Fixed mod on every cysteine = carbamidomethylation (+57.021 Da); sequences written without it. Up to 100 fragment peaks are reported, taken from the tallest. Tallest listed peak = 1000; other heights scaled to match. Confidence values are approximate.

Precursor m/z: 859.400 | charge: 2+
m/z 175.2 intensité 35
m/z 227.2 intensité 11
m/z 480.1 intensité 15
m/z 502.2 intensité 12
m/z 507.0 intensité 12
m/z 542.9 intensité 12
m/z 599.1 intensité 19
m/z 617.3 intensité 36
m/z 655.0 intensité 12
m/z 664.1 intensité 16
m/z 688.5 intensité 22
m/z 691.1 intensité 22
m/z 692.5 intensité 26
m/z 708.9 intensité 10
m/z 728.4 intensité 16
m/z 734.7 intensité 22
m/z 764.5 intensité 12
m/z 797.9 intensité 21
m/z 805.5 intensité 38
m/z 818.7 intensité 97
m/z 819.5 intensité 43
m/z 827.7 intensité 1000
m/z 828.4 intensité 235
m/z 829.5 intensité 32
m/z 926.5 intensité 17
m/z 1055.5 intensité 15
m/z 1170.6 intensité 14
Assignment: (+42.01)-TTM(+15.99)RDETHAAGSQVR
Confidence in the match: strong
Mods: acetylation on the N-terminus and oxidation on M3 | Chemical formula: C67H112N24O27S | Calculated monoisotopic mass: 1716.7849 Da | Bond coverage: 3 of 14 | Taxon: Mycolicibacterium smegmatis
Annotated peaks: 175.2 = y1, 617.3 = y6, 688.5 = y7

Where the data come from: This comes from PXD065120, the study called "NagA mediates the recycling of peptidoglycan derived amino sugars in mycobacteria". Sample source (organism): Mycolicibacterium smegmatis. Recorded for this sample: material: whole cells; medium: Middlebrook 7H9; time: mid-exponential phase (OD600 0.8); genotype: nagA deletion mutant. The digest was prepared with trypsin. Which instrument? Orbitrap Fusion. Fragment masses are of low resolution, good to about 0.5 m/z.